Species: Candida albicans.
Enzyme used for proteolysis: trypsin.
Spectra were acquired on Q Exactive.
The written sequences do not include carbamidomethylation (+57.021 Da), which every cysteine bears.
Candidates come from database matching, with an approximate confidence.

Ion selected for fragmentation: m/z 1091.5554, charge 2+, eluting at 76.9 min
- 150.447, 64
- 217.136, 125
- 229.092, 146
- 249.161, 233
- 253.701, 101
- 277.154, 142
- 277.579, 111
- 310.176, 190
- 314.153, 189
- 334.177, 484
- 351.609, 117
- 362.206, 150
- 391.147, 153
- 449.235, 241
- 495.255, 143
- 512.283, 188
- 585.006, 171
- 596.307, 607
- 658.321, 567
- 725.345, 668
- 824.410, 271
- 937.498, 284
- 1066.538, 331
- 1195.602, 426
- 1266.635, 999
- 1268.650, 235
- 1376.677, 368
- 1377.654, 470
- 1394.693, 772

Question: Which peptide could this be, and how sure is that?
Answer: IYGLNNIQAEELVEFSSGAK
Confidence in the match: 99%

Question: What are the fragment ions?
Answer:
* 229.092 = int NN
* 249.161 = a2
* 277.154 = b2
* 334.177 = b3
* 362.206 = y4
* 449.235 = y5
* 596.307 = y6
* 658.321 = b6-NH3
* 725.345 = y7
* 824.410 = y8
* 937.498 = y9
* 1066.538 = y10
* 1195.602 = y11
* 1266.635 = y12
* 1376.677 = y13-H2O
* 1377.654 = y13-NH3
* 1394.693 = y13

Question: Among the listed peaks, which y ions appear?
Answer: y4, y5, y6, y7, y8, y9, y10, y11, y12 and y13.